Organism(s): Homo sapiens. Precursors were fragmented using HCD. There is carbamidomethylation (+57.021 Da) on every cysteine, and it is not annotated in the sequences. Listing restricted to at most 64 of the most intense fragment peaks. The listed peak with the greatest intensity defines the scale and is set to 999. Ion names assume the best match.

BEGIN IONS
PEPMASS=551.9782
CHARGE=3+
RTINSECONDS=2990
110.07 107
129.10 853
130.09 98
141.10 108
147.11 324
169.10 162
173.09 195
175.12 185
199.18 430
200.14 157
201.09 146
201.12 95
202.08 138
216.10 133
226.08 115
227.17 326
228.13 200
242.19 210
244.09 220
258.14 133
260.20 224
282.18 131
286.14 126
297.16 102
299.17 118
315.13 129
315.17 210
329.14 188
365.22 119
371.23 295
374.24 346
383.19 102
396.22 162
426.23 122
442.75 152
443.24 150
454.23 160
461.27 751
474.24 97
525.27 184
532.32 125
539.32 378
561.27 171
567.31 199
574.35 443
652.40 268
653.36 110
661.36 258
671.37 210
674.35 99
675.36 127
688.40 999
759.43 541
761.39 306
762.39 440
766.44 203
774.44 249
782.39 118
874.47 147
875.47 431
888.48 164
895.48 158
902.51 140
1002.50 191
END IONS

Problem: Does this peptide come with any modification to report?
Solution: None to report.

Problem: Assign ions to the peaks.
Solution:
y1-H2O+: 129.10
y1-NH3+: 130.09
y1+: 147.11
b2+: 242.19
y2+: 260.20
int. PAL: 282.18
int. NLS-H2O: 297.16
int. ALN: 299.17
int. NEA: 315.13
int. NLS: 315.17
b3+: 371.23
y3+: 374.24
int. PALN: 396.22
int. KEPA: 426.23
y4+: 461.27
int. PALNE: 525.27
b5+: 539.32
y5+: 574.35
b6+: 652.40
y6-NH3+: 671.37
y6+: 688.40
y7+: 759.43
b7+: 766.44
y8+: 888.48
b8+: 895.48

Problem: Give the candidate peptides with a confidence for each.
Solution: LKEPALNEANLSNLK 99%